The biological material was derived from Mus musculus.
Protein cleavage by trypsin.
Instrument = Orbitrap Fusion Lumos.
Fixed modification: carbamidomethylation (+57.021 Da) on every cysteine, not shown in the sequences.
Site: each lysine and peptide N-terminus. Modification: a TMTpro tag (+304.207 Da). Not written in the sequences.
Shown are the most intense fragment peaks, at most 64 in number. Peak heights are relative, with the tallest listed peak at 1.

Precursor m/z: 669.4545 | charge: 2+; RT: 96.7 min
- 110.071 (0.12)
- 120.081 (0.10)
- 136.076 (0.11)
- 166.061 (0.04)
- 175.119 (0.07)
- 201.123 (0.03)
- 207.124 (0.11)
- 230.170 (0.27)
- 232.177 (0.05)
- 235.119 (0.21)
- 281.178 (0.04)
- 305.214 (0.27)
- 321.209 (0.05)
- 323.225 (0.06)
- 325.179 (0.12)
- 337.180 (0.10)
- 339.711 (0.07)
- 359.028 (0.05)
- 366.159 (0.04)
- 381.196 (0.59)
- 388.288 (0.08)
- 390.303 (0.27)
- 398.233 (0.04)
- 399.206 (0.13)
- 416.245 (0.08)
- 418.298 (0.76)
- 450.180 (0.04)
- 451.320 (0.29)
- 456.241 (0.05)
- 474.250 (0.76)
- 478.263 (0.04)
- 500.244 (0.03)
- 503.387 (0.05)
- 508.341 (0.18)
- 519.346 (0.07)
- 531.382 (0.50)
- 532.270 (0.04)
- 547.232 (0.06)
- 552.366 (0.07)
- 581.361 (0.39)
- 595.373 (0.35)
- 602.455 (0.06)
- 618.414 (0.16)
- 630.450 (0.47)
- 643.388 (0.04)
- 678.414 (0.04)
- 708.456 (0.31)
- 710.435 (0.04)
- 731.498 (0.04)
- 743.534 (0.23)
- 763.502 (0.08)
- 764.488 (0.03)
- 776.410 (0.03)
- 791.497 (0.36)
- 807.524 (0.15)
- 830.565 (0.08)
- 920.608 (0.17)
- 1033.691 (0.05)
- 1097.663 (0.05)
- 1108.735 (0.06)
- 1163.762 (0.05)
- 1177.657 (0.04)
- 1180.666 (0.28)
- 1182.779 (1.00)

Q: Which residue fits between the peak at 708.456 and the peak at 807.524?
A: Taking the difference yields 99.068, in agreement with valine (V), residue mass 99.068.

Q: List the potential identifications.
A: LLVLSGK (prob. 85%); or ILVLSGK (prob. 15%)

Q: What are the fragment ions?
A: 305.214 (cleaved tag), 390.303 (a1), 418.298 (b1), 451.320 (y1), 503.387 (a2), 508.341 (y2), 531.382 (b2), 595.373 (y3), 602.455 (a3), 630.450 (b3), 708.456 (y4), 743.534 (b4), 807.524 (y5), 830.565 (b5), 920.608 (y6)

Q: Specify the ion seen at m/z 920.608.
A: Ion: y6. m/z: 920.608. Corresponds to the last 6 residues (LVLSGK), charge 1+.